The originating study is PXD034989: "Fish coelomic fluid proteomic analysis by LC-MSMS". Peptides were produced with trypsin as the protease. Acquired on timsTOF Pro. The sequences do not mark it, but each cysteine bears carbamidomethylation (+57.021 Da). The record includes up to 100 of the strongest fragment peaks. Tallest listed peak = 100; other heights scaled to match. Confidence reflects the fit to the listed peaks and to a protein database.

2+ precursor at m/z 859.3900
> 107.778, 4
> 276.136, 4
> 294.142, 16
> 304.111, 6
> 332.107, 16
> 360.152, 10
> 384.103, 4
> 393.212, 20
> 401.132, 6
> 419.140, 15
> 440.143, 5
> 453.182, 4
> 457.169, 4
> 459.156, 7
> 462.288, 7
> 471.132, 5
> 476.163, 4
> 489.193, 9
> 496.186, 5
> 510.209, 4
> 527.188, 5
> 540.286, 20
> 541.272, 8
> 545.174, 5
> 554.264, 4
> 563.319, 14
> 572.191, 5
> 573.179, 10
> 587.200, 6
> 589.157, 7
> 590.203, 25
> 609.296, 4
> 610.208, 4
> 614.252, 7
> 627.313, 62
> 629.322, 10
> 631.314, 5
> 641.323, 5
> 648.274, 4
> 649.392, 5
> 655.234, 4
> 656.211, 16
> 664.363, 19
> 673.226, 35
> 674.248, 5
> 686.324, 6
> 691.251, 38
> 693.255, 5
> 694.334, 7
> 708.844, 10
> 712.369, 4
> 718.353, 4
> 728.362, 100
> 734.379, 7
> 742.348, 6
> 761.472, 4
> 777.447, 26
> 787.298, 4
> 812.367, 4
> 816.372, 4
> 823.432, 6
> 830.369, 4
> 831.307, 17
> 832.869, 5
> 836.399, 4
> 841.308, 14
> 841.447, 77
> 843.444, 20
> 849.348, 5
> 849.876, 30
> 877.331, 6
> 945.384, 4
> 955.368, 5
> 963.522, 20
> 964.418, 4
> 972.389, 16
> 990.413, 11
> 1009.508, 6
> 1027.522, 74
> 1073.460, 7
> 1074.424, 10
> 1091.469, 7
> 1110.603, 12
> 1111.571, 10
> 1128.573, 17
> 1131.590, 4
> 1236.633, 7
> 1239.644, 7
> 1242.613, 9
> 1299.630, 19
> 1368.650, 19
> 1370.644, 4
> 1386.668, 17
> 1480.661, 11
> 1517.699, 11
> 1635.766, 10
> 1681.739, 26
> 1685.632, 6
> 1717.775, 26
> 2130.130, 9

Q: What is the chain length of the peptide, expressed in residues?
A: Residues: 15.

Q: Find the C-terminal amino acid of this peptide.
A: Lysine, written K.

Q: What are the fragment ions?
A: 393.21 y3 +VM[+15.9949]K | 540.29 y4 +F | 627.31 y5 +S | 728.36 y6 +T | 841.45 y7 +L | 1027.52 y8 +W | 1128.57 y9 +T | 1242.61 y10 +N | 1299.63 y11 +G | 1386.67 y12 +S | 332.11 b3 +SDE | 419.14 b4 +S | 476.16 b5 +G | 590.20 b6 +N | 691.25 b7 +T | 877.33 b8 +W | 990.41 b9 +L | 1091.47 b10 +T | 276.14 y2-H2O | 563.32 y5-CH4SO | 664.36 y6-CH4SO | 777.45 y7-CH4SO | 823.43 y7-H2O | 963.52 y8-CH4SO | 1009.51 y8-H2O | 641.32 y11-H2O++ | 1368.65 y12-H2O | 401.13 b4-H2O | 572.19 b6-H2O | 573.18 b6-NH3 | 1073.46 b10-H2O | 1074.42 b10-NH3 | 304.11 a3 | 1717.78 precursor | 360.15 internal SGNT

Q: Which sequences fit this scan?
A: {"SDESGNTWLTSFVM[+15.9949]K": "99%"}
Further peaks fit a co-eluting peptide: DSDCESFDLSVTLTK, charge 2, m/z 858.88; its peaks: 462.29 y4 | 761.47 y7 | 1110.60 y10 | 1239.64 y11